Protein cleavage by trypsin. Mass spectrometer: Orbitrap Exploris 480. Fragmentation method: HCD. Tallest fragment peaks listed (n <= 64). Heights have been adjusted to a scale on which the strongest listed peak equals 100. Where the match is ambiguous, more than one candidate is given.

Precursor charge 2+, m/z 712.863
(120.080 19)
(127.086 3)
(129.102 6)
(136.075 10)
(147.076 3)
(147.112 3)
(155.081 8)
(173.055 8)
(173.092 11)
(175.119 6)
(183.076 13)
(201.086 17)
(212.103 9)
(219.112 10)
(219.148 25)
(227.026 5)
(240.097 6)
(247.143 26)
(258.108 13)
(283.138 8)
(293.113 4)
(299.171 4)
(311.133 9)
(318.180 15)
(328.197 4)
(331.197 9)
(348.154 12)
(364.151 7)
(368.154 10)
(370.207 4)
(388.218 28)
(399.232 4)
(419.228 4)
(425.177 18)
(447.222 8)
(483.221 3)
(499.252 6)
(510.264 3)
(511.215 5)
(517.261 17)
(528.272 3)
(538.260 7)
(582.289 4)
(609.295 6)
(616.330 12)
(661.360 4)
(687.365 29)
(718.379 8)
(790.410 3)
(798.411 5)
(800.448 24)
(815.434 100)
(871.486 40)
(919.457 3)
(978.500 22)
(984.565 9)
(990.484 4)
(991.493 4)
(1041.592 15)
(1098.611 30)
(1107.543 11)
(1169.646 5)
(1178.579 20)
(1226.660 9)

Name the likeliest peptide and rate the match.
VFAEYPGSSAQLR
Confidence in the match: near certain

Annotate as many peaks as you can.
120.08 (imm. F); 136.08 (imm. Y); 175.12 (y_1); 219.15 (a_2); 247.14 (b_2); 318.18 (b_3); 348.15 (internal-FAE); 364.15 (internal-AEY); 399.23 (y_3-NH3); 419.23 (a_4); 447.22 (b_4); 511.22 (internal-FAEY); 661.36 (y_6); 718.38 (y_7); 798.41 (y_8-NH3); 815.43 (y_8); 978.50 (y_9); 1107.54 (y_10); 1178.58 (y_11)

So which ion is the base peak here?
The annotation at m/z 815.434 is y_8, which stands for the last 8 residues (PGSSAQLR), charge 1+.

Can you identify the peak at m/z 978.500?
Peak at m/z 978.500, assigned y_9: the last 9 residues (YPGSSAQLR), charge 1+.

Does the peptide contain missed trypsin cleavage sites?
It has none.

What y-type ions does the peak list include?
y1, y6, y7, y8, y9, y10 and y11.